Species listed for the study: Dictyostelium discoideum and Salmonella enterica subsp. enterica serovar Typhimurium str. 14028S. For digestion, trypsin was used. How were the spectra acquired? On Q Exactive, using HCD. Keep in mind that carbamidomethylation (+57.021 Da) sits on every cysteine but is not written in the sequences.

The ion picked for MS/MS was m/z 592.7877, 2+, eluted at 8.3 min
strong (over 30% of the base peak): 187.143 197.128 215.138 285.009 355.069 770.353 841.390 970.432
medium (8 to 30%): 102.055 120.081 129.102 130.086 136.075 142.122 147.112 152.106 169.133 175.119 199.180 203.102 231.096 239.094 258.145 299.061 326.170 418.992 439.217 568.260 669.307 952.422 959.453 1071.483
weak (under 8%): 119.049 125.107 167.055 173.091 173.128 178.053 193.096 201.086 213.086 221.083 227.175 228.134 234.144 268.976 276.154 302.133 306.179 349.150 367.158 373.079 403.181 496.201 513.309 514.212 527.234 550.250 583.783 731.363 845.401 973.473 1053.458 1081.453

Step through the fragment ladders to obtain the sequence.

Neutral mass 1183.561 Da (precursor m/z 592.7877, 2+).

Starting from water plus a proton (19.018), the y series reads from the C-terminus:
y1 147.112: +128.094 = K
y2 276.154: +129.042 = E
y3 439.217: +163.063 = Y
y4 568.260: +129.043 = E
y5 669.307: +101.047 = T
y6 770.353: +101.046 = T
y7 841.390: +71.037 = A
y8 970.432: +129.042 = E
y9 1071.483: +101.051 = T
How far from the last y ion to MH+? 113.09 = L/I

Calculated mass 1183.561 Da; matched peptide LTEATTEYEK. These steps cannot tell L from I.

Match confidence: near certain, 99%
Peak identities:
147.112: y1 +K
276.154: y2 +E
439.217: y3 +Y
568.260: y4 +E
669.307: y5 +T
770.353: y6 +T
841.390: y7 +A
970.432: y8 +E
1071.483: y9 +T
215.138: b2 +LT
129.102: y1-H2O
130.086: y1-NH3
258.145: y2-H2O
550.250: y4-H2O
952.422: y8-H2O
527.234: y9-H2O++
197.128: b2-H2O
326.170: b3-H2O
187.143: a2
583.783: p-H2O++
173.091: int. AT
201.086: int. EA
203.102: int. TT
213.086: int. TE-H2O
231.096: int. TE
302.133: int. TEA
403.181: int. TEAT
102.055: immonium E
136.075: immonium Y